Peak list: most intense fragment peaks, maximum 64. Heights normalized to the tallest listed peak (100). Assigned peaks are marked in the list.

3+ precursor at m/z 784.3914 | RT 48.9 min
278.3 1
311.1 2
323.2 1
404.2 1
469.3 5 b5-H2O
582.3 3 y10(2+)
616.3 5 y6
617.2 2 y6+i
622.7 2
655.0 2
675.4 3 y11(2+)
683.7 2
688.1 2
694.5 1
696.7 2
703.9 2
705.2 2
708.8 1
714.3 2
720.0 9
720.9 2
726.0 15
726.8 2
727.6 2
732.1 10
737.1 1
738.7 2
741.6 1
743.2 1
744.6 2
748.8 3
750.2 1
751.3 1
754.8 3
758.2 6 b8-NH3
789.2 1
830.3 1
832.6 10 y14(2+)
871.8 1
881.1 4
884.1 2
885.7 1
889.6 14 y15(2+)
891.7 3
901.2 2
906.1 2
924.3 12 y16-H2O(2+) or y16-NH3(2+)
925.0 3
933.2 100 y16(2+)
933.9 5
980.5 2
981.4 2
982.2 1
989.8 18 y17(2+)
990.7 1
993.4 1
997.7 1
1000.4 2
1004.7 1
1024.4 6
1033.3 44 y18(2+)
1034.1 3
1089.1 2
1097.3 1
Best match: ASQSISNSLNWYQQKPDGTVK [99%]
Modifications: none | Chemical formula: C102H159N29O35 | Calculated mass: 2350.1553 Da | Matched intensity: 64% | Bonds covered: 8 of 20 | Precursor neutral mass: 2350.152 Da

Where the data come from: Organisms in this study: Mus musculus and Rattus norvegicus. Sample details: material: brain membrane fraction; treatment: affinity purification with anti-GRM4; method: Orbitrap Elite, CID top10. Digestion enzyme: trypsin. Fragmentation method: CID. Fragment m/z values are accurate only to about 0.5.